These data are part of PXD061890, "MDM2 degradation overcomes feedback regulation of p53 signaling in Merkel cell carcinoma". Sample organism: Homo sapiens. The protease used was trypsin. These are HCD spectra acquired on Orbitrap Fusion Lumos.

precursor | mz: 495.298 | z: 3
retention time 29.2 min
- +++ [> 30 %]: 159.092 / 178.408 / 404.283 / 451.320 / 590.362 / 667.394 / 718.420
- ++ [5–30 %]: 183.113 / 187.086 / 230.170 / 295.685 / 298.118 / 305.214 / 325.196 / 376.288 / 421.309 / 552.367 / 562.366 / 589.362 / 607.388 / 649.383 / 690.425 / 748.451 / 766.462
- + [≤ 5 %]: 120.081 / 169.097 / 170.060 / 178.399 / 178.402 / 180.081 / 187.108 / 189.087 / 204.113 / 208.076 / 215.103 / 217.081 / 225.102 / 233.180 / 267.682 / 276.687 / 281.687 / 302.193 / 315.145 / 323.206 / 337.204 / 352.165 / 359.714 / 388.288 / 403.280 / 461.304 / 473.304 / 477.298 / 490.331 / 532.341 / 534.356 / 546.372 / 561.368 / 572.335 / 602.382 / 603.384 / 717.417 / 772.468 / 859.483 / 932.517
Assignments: 404.28 = b1 | 590.36 = b2 | 718.42 = b3 | 159.09 = immonium W | 667.39 = y3 | 451.32 = y1 | 552.37 = y2 | 649.38 = y3-H2O | 376.29 = a1 | 305.21 = whole tag | 766.46 = y4 | 748.45 = y4-H2O | 690.43 = a3 | 325.20 = y3-H2O++ | 562.37 = a2 | 315.15 = internal WQ | 534.36 = y2-H2O | 189.09 = internal DT-CO | 215.10 = internal VD | 276.69 = y2++ | 932.52 = b5 | 217.08 = internal DT | 187.11 = internal VD-CO | 267.68 = y2-H2O++
Peptide: (tmtpro)-VWQVDTK(tmtpro), very high, 99%
Calculated monoisotopic mass: 1482.8692 Da; Cleavages seen: 6 of 6; Protein match: Angio-associated migratory cell protein (AAMP, Q13685); Protein positions: 160-166; Observed mass: 1482.872 Da; Residues whose order the peaks leave open: none